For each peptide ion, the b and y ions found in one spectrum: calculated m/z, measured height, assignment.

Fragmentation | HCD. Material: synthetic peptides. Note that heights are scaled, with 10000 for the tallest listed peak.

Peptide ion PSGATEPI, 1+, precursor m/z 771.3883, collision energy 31
productMz:185.092, i:1100, annotation:b2
productMz:229.155, i:6899, annotation:y2
productMz:242.114, i:2200, annotation:b3
productMz:313.151, i:6802, annotation:b4
productMz:358.197, i:400, annotation:y3
productMz:414.198, i:2500, annotation:b5
productMz:543.241, i:10000, annotation:b6
productMz:640.294, i:1100, annotation:b7

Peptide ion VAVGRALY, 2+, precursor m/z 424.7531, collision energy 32
productMz:171.113, i:3201, annotation:b2
productMz:182.081, i:1200, annotation:y1
productMz:295.165, i:100, annotation:y2
productMz:339.700, i:200, annotation:y6++
productMz:483.304, i:200, annotation:b5
productMz:522.303, i:200, annotation:y4
productMz:554.341, i:300, annotation:b6
productMz:579.325, i:4700, annotation:y5
productMz:667.425, i:400, annotation:b7
productMz:678.393, i:10000, annotation:y6
productMz:749.430, i:6602, annotation:y7

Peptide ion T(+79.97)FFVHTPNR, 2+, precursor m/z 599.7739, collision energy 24
productMz:175.119, i:1300, annotation:y1
productMz:312.664, i:1400, annotation:y5++
productMz:362.198, i:1899, annotation:y6++
productMz:386.215, i:5098, annotation:y3
productMz:435.733, i:6699, annotation:y7++
productMz:476.158, i:1801, annotation:b3
productMz:487.262, i:6802, annotation:y4
productMz:509.267, i:4299, annotation:y8++
productMz:624.321, i:10000, annotation:y5
productMz:723.390, i:9302, annotation:y6
productMz:813.333, i:600, annotation:b6
productMz:870.458, i:2700, annotation:y7
productMz:1017.526, i:700, annotation:y8

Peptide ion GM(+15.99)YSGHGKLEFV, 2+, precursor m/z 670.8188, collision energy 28
productMz:118.086, i:1400, annotation:y1
productMz:205.064, i:7998, annotation:b2
productMz:265.155, i:10000, annotation:y2
productMz:368.127, i:1500, annotation:b3
productMz:394.197, i:700, annotation:y3
productMz:415.232, i:600, annotation:y7++
productMz:443.743, i:400, annotation:y8++
productMz:455.159, i:800, annotation:b4
productMz:474.224, i:700, annotation:b9++
productMz:487.259, i:1000, annotation:y9++
productMz:538.745, i:5601, annotation:b10++
productMz:568.790, i:5801, annotation:y10++
productMz:612.279, i:7598, annotation:b11++
productMz:635.376, i:800, annotation:y5
productMz:642.308, i:800, annotation:y11++
productMz:649.240, i:1300, annotation:b6
productMz:692.398, i:3401, annotation:y6
productMz:706.261, i:500, annotation:b7
productMz:829.457, i:2400, annotation:y7
productMz:834.356, i:2100, annotation:b8
productMz:886.478, i:3701, annotation:y8
productMz:947.440, i:2400, annotation:b9
productMz:973.510, i:4600, annotation:y9
productMz:1076.483, i:7500, annotation:b10
productMz:1136.573, i:4199, annotation:y10

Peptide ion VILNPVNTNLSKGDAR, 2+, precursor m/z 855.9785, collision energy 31
productMz:175.119, i:600, annotation:y1
productMz:213.160, i:6401, annotation:b2
productMz:246.156, i:6099, annotation:y2
productMz:326.244, i:2000, annotation:b3
productMz:361.183, i:100, annotation:y3
productMz:418.204, i:1200, annotation:y4
productMz:440.287, i:1400, annotation:b4
productMz:537.340, i:300, annotation:b5
productMz:538.278, i:900, annotation:y10++
productMz:546.299, i:600, annotation:y5
productMz:587.812, i:400, annotation:y11++
productMz:633.331, i:1801, annotation:y6
productMz:636.339, i:8701, annotation:y12++
productMz:693.360, i:3201, annotation:y13++
productMz:746.416, i:700, annotation:y7
productMz:749.902, i:2700, annotation:y14++
productMz:806.444, i:400, annotation:y15++
productMz:860.458, i:1500, annotation:y8
productMz:961.506, i:2000, annotation:y9
productMz:1075.549, i:4600, annotation:y10
productMz:1174.617, i:1000, annotation:y11
productMz:1271.670, i:10000, annotation:y12
productMz:1385.713, i:2100, annotation:y13
productMz:1465.801, i:500, annotation:b14
productMz:1498.797, i:1000, annotation:y14

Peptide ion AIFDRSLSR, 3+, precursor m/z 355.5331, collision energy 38
productMz:175.119, i:5698, annotation:y1
productMz:185.128, i:800, annotation:b2
productMz:262.151, i:1500, annotation:y2
productMz:309.688, i:6201, annotation:y5++
productMz:367.201, i:1700, annotation:y6++
productMz:375.235, i:1400, annotation:y3
productMz:440.735, i:10000, annotation:y7++
productMz:462.267, i:6499, annotation:y4
productMz:497.277, i:1000, annotation:y8++

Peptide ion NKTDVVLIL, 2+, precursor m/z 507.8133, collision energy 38
productMz:132.102, i:3101, annotation:y1
productMz:243.145, i:3501, annotation:b2
productMz:245.186, i:3601, annotation:y2
productMz:344.193, i:900, annotation:b3
productMz:459.220, i:2400, annotation:b4
productMz:558.288, i:7202, annotation:b5
productMz:657.357, i:10000, annotation:b6
productMz:770.441, i:4399, annotation:b7
productMz:883.525, i:200, annotation:b8

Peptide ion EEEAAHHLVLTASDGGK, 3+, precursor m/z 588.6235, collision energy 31
productMz:147.113, i:1801, annotation:y1
productMz:204.134, i:1200, annotation:y2
productMz:259.092, i:2300, annotation:b2
productMz:261.156, i:5601, annotation:y3
productMz:376.183, i:3201, annotation:y4
productMz:459.209, i:1600, annotation:b8++
productMz:463.215, i:4900, annotation:y5
productMz:508.743, i:1700, annotation:b9++
productMz:534.252, i:4900, annotation:y6
productMz:549.301, i:2300, annotation:y11++
productMz:565.285, i:500, annotation:b10++
productMz:615.809, i:500, annotation:b11++
productMz:617.831, i:1700, annotation:y12++
productMz:635.299, i:9502, annotation:y7
productMz:653.349, i:1801, annotation:y13++
productMz:667.268, i:400, annotation:b6
productMz:688.868, i:3701, annotation:y14++
productMz:748.384, i:10000, annotation:y8
productMz:753.389, i:6001, annotation:y15++
productMz:804.327, i:1200, annotation:b7
productMz:817.910, i:1300, annotation:y16++
productMz:847.452, i:3899, annotation:y9
productMz:917.411, i:1100, annotation:b8
productMz:960.536, i:1500, annotation:y10
productMz:1016.480, i:400, annotation:b9
productMz:1097.595, i:1000, annotation:y11